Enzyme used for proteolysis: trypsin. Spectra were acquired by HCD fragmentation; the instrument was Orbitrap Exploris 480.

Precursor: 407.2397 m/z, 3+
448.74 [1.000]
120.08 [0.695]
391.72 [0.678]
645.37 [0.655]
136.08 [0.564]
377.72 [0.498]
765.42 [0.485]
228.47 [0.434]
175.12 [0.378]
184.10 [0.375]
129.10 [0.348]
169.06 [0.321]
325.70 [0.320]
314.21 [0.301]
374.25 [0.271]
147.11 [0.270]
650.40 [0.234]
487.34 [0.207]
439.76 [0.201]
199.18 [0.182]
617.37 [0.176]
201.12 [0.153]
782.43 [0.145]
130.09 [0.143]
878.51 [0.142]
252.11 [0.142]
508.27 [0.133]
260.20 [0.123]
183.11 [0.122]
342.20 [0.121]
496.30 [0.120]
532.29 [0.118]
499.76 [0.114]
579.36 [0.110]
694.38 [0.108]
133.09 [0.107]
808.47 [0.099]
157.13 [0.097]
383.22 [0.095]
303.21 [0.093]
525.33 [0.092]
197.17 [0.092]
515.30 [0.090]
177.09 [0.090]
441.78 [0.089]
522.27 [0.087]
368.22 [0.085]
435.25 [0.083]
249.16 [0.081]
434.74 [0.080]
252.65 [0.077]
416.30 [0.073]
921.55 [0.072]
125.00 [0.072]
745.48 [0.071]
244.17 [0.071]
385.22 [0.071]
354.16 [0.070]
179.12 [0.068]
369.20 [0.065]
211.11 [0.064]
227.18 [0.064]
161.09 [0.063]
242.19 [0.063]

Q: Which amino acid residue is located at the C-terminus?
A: R = arginine.

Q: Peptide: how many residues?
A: Residues: 10.

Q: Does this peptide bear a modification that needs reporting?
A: No.

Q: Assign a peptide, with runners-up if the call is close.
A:
- DLLIEVYKAR: 99%

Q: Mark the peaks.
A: 175.12 = y1+ +R | 374.25 = y3+ +KA | 765.42 = y6+ +EVY | 383.22 = y6++ | 878.51 = y7+ +I | 439.76 = y7++ | 496.30 = y8++ +L | 342.20 = b3+ +DLL | 179.12 = y3-NH3++ | 211.11 = b2-H2O+ | 201.12 = a2+ | 314.21 = a3+ | 136.08 = immonium Y

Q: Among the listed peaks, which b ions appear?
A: b3.

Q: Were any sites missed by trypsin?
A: 1, namely after K8.